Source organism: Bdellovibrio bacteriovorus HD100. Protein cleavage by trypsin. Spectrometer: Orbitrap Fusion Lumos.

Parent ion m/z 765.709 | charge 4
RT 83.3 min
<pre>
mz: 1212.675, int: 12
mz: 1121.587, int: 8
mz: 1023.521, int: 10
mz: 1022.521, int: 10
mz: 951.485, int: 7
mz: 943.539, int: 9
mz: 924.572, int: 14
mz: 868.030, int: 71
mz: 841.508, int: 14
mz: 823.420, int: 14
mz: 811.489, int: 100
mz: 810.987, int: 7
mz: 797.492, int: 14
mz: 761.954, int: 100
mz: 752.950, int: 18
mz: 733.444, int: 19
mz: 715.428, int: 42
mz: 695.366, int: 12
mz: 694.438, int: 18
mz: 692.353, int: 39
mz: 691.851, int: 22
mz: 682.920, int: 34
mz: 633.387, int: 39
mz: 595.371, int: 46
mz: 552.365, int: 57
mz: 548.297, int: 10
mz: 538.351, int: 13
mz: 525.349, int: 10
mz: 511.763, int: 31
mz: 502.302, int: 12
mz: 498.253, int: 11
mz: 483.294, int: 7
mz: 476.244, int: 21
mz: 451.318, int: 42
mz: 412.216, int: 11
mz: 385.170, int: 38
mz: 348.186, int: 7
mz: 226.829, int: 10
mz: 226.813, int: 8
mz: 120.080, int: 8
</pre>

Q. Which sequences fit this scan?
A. (tmtpro)-K(tmtpro)LAQSEVTGVLLPTADLYTK(tmtpro) (confident)

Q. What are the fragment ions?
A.
451.32: y1 +K(tmtpro)
552.37: y2 +T
715.43: y3 +Y
943.54: y5 +DL
1212.68: y8 +PTA
525.35: b4(2+)
633.39: b6(2+) +SE
682.92: b7(2+) +V
733.44: b8(2+) +T
761.95: b9(2+) +G
811.49: b10(2+) +V
868.03: b11(2+) +L
924.57: b12(2+) +L
752.95: b9-H2O(2+)
385.17: internal-PTAD
498.25: internal-PTADL

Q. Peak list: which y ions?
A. y1, y2, y3, y5 and y8.

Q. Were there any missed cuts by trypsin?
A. 1, after K1.

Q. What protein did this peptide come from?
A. Imidazolonepropionase (hutI, Q6MJP9), residues 291 to 310.